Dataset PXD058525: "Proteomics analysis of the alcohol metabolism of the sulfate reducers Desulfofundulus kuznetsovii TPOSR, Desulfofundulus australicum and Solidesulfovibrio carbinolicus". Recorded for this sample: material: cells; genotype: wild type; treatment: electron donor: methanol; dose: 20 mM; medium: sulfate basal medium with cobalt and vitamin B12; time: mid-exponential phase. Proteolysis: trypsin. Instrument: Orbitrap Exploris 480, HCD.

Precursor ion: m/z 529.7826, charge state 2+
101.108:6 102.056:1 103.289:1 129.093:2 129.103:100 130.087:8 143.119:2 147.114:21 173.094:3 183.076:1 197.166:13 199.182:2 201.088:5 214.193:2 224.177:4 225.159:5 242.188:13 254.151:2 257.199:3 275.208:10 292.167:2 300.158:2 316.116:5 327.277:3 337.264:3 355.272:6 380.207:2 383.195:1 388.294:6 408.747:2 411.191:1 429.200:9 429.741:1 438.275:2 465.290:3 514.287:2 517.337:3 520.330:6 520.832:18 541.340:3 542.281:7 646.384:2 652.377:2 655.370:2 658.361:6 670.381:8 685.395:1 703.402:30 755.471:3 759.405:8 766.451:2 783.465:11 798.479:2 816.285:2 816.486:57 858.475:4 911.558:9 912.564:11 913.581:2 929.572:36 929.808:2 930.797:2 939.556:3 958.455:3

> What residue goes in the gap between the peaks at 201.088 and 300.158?
The observed gap, 99.070, agrees with the residue mass of valine (V), 99.068.

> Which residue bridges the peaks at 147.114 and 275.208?
Difference 128.094, in line with lysine (K) (residue mass 128.095).

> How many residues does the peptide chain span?
Its length is 9 residues.

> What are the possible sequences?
{"EAVTGYYKK": "99%"}

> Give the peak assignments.
147.114 [y1 +K]; 275.208 [y2 +K]; 438.275 [y3 +Y]; 658.361 [y5 +GY]; 759.405 [y6 +T]; 380.207 [y6 2+]; 858.475 [y7 +V]; 429.741 [y7 2+]; 201.088 [b2 +EA]; 300.158 [b3 +V]; 129.103 [y1-H2O]; 130.087 [y1-NH3]; 257.199 [y2-H2O]; 183.076 [b2-H2O]; 383.195 [b4-H2O]; 102.056 [a1]; 173.094 [a2]; 101.108 [imm. K]
Likely also present: KLIGEELKK (2+), giving 242.188 [b2]; 355.272 [b3]; 388.294 [y3]; 517.337 [y4]; 541.340 [b5]; 646.384 [y5]; 670.381 [b6]; 703.402 [y6]; 783.465 [b7]; 816.486 [y7]; 911.558 [b8]; 929.572 [y8]